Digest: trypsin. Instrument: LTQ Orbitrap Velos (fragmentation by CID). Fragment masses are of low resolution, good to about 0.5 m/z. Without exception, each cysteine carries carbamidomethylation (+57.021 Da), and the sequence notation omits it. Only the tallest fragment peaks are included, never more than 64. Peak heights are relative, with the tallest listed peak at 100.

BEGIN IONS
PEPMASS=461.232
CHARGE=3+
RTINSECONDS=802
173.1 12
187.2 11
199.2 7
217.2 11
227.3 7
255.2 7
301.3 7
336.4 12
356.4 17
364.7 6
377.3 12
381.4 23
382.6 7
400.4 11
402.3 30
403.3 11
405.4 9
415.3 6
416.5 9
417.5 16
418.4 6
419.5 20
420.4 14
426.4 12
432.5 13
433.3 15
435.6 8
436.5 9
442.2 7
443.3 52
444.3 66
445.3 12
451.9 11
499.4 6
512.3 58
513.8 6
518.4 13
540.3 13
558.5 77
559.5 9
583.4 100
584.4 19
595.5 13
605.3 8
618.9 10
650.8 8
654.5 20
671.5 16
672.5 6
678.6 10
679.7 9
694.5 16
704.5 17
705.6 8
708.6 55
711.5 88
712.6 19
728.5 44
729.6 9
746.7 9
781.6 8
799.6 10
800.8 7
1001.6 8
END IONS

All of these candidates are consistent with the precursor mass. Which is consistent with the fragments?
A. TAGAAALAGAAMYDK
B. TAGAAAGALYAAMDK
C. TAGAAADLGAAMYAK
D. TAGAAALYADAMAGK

The answer is TAGAAADLGAAMYAK, option C. In terms of matched b and y ions, the counts are 4 for A, 4 for B, 15 for C and 4 for D.

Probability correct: 0.99
Marked peaks: b2 (173.1), b4 (301.3), b8 2+ (336.4), y7 2+ (356.4), b9 2+ (364.7), y3 (381.4), y3 isotope (382.6), b10 2+ (400.4), a6 (415.3), b6 (443.3), y4 (512.3), b7 (558.5), b7 isotope (559.5), y5 (583.4), y5 isotope (584.4), y6 (654.5), b8 (671.5), b8 isotope (672.5), y7 (711.5), y7 isotope (712.6), b9 (728.5), b9 isotope (729.6), b10 (799.6), b12 (1001.6)